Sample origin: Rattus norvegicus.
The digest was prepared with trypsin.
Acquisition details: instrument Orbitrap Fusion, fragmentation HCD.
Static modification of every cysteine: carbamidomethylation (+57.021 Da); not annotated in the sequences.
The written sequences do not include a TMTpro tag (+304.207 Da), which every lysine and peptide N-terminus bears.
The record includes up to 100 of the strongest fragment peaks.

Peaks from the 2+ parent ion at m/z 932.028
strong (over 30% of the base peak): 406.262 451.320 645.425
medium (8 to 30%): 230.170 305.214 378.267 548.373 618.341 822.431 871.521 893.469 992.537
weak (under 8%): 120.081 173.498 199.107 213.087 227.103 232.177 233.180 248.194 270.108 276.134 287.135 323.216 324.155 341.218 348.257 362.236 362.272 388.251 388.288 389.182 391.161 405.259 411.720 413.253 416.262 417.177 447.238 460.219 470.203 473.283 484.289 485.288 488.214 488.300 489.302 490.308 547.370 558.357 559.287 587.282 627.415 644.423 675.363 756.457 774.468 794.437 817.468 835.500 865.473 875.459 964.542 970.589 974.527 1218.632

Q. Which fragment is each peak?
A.
* 451.320 = y1
* 548.373 = y2
* 645.425 = y3
* 774.468 = y4
* 871.521 = y5
* 970.589 = y6
* 406.262 = b1
* 618.341 = b3
* 675.363 = b4
* 822.431 = b5
* 893.469 = b6
* 992.537 = b7
* 1218.632 = b9
* 627.415 = y3-H2O
* 756.457 = y4-H2O
* 875.459 = b6-H2O
* 974.527 = b7-H2O
* 378.267 = a1
* 794.437 = a5
* 865.473 = a6
* 964.542 = a7
* 199.107 = internal PE-CO
* 213.087 = internal PD
* 227.103 = internal PE
* 270.108 = internal PDG
* 276.134 = internal GFA
* 324.155 = internal PEP
* 391.161 = internal DGFA
* 417.177 = internal PDGF
* 488.214 = internal PDGFA
* 587.282 = internal PDGFAV
* 120.081 = Imm-F
* 305.214 = tag ion

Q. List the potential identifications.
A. TPDGFAVPEPPK
Certainty: confident, 99%

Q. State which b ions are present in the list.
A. b1, b3, b4, b5, b6, b7 and b9.

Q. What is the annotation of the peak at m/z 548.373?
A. At m/z 548.373 the ion is y2, which denotes the last 2 residues (PK), charge 1+.

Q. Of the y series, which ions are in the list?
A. y1, y2, y3, y4, y5 and y6.

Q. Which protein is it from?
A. ATP-dependent RNA helicase DDX42 (Ddx42, A0A8I5ZLP6), residues 964 to 975.